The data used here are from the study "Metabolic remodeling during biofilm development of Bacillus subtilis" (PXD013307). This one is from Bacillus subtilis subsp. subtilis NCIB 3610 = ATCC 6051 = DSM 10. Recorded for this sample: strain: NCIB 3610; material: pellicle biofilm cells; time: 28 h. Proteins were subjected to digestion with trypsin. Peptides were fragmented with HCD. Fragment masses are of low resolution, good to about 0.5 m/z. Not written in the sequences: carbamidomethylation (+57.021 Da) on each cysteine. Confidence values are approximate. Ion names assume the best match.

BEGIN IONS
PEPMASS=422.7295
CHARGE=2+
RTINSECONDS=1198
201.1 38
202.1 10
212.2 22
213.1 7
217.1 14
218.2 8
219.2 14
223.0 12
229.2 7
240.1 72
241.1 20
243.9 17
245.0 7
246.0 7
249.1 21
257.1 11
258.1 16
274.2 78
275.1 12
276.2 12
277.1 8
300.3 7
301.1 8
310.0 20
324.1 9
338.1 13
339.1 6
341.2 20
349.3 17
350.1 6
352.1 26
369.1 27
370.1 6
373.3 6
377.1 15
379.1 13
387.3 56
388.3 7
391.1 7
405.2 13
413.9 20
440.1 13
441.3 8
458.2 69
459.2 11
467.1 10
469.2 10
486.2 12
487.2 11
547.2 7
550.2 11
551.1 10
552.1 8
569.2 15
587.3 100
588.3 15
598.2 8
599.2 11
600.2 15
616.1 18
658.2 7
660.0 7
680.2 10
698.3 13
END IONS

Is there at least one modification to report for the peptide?
Nope.

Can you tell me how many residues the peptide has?
Its length is 7 residues.

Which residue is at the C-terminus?
Arginine, written R.

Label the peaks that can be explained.
y(2) = 274.2, y(3) = 387.3, y(5) = 587.3, b(2) = 258.1, y(2)-NH3 = 257.1, b(2)-H2O = 240.1, b(3)-H2O = 369.1, y(4) or b(4) = 458.2, parent-H2O(2+) = 413.9, y(3) iso1 = 388.3, y(5) iso1 = 588.3

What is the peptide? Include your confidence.
EQEAIVR
How sure: strong

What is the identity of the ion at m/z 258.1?
The ion at m/z 258.1 is b(2), corresponding to the first 2 residues (EQ), charge 1+.

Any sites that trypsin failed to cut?
No, none.

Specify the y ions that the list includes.
y2, y3 and y5.